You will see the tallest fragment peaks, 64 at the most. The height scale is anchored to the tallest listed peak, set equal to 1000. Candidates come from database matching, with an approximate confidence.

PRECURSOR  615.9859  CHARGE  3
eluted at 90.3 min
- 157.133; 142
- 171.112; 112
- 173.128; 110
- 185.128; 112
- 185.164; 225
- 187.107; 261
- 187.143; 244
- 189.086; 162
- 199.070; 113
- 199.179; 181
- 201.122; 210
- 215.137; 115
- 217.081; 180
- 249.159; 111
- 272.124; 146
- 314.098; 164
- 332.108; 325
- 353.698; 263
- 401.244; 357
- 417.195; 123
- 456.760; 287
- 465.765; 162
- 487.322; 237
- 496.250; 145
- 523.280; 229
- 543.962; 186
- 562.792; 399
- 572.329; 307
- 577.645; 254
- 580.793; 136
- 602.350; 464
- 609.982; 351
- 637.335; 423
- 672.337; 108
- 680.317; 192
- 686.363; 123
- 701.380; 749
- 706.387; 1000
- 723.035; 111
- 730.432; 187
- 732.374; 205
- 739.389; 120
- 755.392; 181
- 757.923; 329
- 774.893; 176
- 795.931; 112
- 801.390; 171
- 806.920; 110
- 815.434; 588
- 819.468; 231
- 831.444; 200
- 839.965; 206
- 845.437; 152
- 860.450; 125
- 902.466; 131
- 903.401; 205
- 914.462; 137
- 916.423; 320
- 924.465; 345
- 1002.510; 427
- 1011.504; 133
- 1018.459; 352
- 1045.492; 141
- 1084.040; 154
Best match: none found
Measured neutral mass: 1844.936 Da

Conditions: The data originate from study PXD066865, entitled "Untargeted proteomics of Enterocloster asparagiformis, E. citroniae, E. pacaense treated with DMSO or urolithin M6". The sample: material: cell lysate; treatment: vehicle (DMSO); time: 4 h. Proteins were subjected to digestion with trypsin. Data were collected on Orbitrap Fusion.